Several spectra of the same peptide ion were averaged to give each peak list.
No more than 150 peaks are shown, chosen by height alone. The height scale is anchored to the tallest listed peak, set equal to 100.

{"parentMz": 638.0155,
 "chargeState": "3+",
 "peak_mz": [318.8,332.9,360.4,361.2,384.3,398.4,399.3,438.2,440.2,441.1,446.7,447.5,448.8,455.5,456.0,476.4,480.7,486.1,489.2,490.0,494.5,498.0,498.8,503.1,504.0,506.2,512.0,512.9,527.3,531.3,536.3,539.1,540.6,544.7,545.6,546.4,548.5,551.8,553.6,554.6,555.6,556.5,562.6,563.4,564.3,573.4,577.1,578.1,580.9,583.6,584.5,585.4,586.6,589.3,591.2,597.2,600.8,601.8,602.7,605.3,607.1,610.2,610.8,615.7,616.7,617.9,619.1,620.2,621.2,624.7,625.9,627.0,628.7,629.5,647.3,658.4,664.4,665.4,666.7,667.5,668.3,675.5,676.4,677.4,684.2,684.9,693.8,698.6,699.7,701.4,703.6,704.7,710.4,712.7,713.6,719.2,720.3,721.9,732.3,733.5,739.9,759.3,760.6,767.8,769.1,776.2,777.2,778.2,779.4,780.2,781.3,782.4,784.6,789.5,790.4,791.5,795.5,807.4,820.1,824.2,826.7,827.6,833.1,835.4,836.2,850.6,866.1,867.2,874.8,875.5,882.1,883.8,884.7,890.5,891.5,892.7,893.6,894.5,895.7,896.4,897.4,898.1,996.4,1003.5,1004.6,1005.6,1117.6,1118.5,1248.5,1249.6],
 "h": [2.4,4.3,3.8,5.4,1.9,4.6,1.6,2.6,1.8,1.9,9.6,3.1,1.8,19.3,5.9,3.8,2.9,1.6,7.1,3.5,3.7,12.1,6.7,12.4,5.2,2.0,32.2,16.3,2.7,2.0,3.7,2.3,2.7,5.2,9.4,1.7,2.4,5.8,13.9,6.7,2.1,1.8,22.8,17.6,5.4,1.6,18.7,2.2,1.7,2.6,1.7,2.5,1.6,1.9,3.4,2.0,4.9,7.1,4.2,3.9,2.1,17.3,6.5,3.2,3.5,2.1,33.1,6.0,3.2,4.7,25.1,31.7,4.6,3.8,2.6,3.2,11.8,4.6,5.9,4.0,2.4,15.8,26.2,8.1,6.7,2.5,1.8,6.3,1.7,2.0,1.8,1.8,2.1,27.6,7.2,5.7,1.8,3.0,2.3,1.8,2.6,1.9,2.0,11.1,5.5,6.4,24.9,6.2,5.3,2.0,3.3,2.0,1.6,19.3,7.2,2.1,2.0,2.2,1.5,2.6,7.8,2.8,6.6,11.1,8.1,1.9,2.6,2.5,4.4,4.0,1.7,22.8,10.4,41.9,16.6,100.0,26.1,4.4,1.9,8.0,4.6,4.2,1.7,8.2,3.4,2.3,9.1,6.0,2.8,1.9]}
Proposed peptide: KNGGLGHMNITLLSDLTK (prob. 0.99)
PTMs: none
Formula: C82H142N24O26S
Matched intensity: 40%
Backbone bonds with an ion: 12 of 17
Source protein: Thioredoxin-dependent peroxide reductase, mitochondrial (Prdx3, Q9Z0V6)
Position in protein: 150-167
Taxon: Rattus norvegicus
Matched peaks: 361.2: y3, 446.7: b9-17^2 or b9-18^2, 455.5: b9^2, 512.0: b10^2, 527.3: b6, 562.6: b11^2, 619.1: b12^2, 658.4: y6-18, 664.4: b7, 665.4: b7 isotope, 675.5: b13^2, 676.4: y6, 677.4: y6 isotope, 721.9: y13^2, 789.5: y7, 790.4: y7 isotope, 835.4: y16^2, 883.8: b17^2 or y17-18^2, 890.5: y8, 891.5: y8 isotope, 892.7: y17^2, 1003.5: y9, 1004.6: y9 isotope, 1117.6: y10, 1118.5: y10 isotope

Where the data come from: Sampled organism(s): Rattus norvegicus. Peptides were fragmented with CID. Low-resolution MS/MS; allow 0.5 m/z on fragment masses.